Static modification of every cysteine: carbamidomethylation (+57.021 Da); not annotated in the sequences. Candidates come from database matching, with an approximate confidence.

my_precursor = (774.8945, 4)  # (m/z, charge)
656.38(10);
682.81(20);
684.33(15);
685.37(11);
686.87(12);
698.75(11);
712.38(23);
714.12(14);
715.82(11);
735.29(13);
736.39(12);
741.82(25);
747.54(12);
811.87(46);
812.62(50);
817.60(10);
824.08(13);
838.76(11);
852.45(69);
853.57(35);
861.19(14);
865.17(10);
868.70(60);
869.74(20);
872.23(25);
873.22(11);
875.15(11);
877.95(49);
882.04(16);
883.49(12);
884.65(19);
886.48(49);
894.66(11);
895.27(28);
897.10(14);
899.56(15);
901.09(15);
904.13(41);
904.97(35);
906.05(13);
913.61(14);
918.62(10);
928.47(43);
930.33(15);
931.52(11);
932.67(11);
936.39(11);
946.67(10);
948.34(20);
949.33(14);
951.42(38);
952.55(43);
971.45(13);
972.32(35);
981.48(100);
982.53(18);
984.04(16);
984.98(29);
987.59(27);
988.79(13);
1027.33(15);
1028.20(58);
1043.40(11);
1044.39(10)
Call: DEAVARGCALSCAILSPVFRVREFHVH
ID confidence: 0.99
Alternatives: none close
Chemical formula: C135H214N42O38S2
Calculated mass: 3095.5546 Da
Error: -1.8 ppm
Intensity explained: 24%
Bonds covered: 8 of 26
Protein's organism: Schizosaccharomyces pombe
Interpreted peaks:
811.87: y13++
868.70: y14++
886.48: b17++
904.13: y15++
930.33: b9
931.52: b9 isotope
981.48: b26+++
984.04: y16++
1043.40: b10

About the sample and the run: Material from Schizosaccharomyces pombe OY26 was analysed. Recorded for this sample: strain: oy26; material: whole cell lysate; extract: in-gel digest with AspN. Peptides were generated by digestion with Asp-N. Acquisition details: instrument LTQ Orbitrap Elite, fragmentation CID. Fragment tolerance: 0.5 m/z.